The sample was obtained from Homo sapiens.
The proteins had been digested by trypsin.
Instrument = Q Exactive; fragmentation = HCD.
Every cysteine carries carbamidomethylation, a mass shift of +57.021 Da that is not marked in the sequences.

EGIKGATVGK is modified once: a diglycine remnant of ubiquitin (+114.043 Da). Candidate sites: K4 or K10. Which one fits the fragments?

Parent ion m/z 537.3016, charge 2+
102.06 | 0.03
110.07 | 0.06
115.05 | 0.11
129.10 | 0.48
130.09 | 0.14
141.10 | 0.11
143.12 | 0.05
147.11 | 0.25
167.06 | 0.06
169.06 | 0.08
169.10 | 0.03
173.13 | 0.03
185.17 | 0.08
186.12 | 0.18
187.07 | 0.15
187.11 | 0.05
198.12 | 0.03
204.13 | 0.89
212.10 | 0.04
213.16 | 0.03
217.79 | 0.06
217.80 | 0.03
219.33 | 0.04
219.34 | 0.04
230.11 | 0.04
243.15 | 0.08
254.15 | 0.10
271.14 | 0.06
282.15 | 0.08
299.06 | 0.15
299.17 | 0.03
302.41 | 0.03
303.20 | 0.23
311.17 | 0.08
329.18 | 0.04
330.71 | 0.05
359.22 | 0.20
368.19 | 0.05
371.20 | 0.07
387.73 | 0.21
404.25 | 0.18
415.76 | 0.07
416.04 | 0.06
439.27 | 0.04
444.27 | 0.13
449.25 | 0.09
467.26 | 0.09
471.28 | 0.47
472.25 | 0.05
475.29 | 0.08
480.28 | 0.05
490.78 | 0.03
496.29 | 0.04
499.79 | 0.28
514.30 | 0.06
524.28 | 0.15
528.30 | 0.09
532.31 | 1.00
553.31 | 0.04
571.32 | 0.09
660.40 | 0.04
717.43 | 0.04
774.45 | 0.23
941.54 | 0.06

Position of the modification: K4. Written out: EGIK(gg)GATVGK. Looking at y1 at 147.11, y2 at 204.13 and y6 at 532.31, the match is with K4, not with K10.

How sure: high
Fragment assignments: 147.11 y1; 204.13 y2; 303.20 y3; 404.25 y4; 475.29 y5; 532.31 y6; 774.45 y7; 387.73 y7^2; 444.27 y8^2; 187.07 b2; 129.10 y1-18; 130.09 y1-17; 186.12 y2-18; 187.11 y2-17; 514.30 y6-18; 169.06 b2-18; 282.15 b3-18; 524.28 b4-18; 102.06 a1; 528.30 parent-18^2; 212.10 GAT-18 internal; 230.11 GAT internal; 329.18 GATV internal; 371.20 K(gg)GA internal; 472.25 K(gg)GAT internal